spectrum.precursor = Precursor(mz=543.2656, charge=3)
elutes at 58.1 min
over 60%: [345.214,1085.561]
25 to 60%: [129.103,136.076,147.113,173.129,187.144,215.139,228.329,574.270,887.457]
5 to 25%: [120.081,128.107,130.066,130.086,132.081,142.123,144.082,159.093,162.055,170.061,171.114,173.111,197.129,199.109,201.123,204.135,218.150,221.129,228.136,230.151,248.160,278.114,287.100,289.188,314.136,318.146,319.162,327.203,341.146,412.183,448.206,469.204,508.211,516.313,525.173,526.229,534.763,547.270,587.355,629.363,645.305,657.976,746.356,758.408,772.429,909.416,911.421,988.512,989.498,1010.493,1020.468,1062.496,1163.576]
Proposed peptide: LNYNITYTANNNGR [probable]
Matched intensity: 12%
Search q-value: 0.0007
From protein: Factor H binding protein-like C-terminal domain-containing protein (NCTC10529_01327, A0AAX2J5H2)
Measured neutral mass: 1626.775 Da
Order taken from the database: L1-N2, Y3-T6, N10-R14
Matched peaks:
- Y immonium, 136.076
- b2, 228.136
- y5, 574.270
- y6, 645.305
- y7, 746.356
- y8, 909.416

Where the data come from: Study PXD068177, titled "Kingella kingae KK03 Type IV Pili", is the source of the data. Taxonomy: Kingella kingae PYKK081. Experimental condition: strain: KK03; genotype: wild type; material: purified type IV pili; medium: chocolate agar. Proteolytic enzyme: trypsin. The measurements were made on Orbitrap Exploris 480.